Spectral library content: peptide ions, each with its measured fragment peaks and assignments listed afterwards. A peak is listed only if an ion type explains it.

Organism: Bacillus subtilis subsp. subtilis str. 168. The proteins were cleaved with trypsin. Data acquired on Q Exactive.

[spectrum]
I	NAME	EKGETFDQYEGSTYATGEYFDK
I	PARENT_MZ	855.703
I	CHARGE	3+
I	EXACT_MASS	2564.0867
101.071  4 "Q immonium"
102.055  9 "a1"
120.081  15 "F immonium"
129.102  22 "y1-H2O"
136.076  100 "Y immonium"
147.113  11 "y1"
235.108  4 "internal YA"
237.123  10 "internal TY-CO"
240.134  11 "b2-H2O"
244.093  10 "internal DQ"
247.108  3 "internal TY-H2O"
262.140  14 "y2"
265.118  8 "internal TY"
288.118  3 "internal GET"
293.113  9 "internal YE"
350.134  8 "internal YEG"
409.210  16 "y3"
444.207  5 "b4"
527.242  5 "b5-H2O"
572.271  19 "y4"
674.312  3 "b6-H2O"
701.312  4 "y5"
758.339  31 "y6"
789.338  4 "b7-H2O"
807.357  8 "b7"
859.383  49 "y7"
912.402  4 "y8-H2O"
917.399  7 "b8-H2O"
930.418  53 "y8"
935.411  12 "b8"
1080.465  4 "b9-H2O"
1093.482  37 "y9"
1098.458  10 "b9"
1194.511  9 "y10"
1227.510  6 "b10"
1281.555  4 "y11"
1284.536  5 "b11"
1338.597  15 "y12"
1454.603  4 "b13-H2O"
1467.612  7 "y13"
Match confidence: very strong, 99%

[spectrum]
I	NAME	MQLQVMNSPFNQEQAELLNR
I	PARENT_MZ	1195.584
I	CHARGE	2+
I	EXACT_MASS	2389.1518
104.054  22 "M immonium"
175.119  34 "y1"
228.134  8 "internal QV"
242.150  33 "internal QL"
260.106  90 "b2"
289.162  29 "y2"
341.217  14 "internal LQV"
359.173  9 "internal QVM"
372.152  10 "internal NQE"
373.190  45 "b3"
402.245  20 "y3"
501.253  22 "b4"
515.329  33 "y4"
572.326  14 "a5"
582.311  7 "b5-H2O"
583.293  8 "b5-NH3"
600.318  36 "b5"
644.376  15 "y5"
715.409  14 "y6"
843.462  8 "y7"
932.449  19 "b8"
972.527  8 "y8"
1458.741  100 "y12"
1545.776  63 "y13"
1659.800  61 "y14"
1790.849  86 "y15"
Match confidence: very strong, 99%

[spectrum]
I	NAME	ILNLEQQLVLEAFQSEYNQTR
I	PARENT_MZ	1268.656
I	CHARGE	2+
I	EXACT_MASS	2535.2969
175.119  10 "y1"
199.180  2 "a2"
200.140  7 "internal LN-CO"
227.176  10 "b2"
228.135  14 "internal LN"
257.124  6 "internal QQ"
276.166  7 "y2"
341.218  32 "b3"
357.176  5 "internal NLE"
370.208  3 "internal QQL"
404.227  6 "y3"
426.307  3 "a4"
454.304  5 "b4"
469.280  3 "internal QQLV"
470.262  8 "internal LNLE"
518.268  11 "y4"
565.330  3 "b5-H2O"
566.325  7 "b5-NH3"
583.346  7 "b5"
681.335  10 "y5"
693.392  3 "b6-H2O"
694.384  3 "b6-NH3"
711.406  8 "b6"
822.431  6 "b7-NH3"
839.464  15 "b7"
897.407  30 "y7"
934.539  3 "b8-H2O"
952.538  19 "b8"
1025.466  16 "y8"
1172.535  39 "y9"
1243.572  36 "y10"
1372.615  53 "y11"
1485.703  100 "y12"
1584.771  58 "y13"
1697.838  14 "y14"
1825.894  7 "y15"
1953.955  4 "y16"
Match confidence: very strong, 99%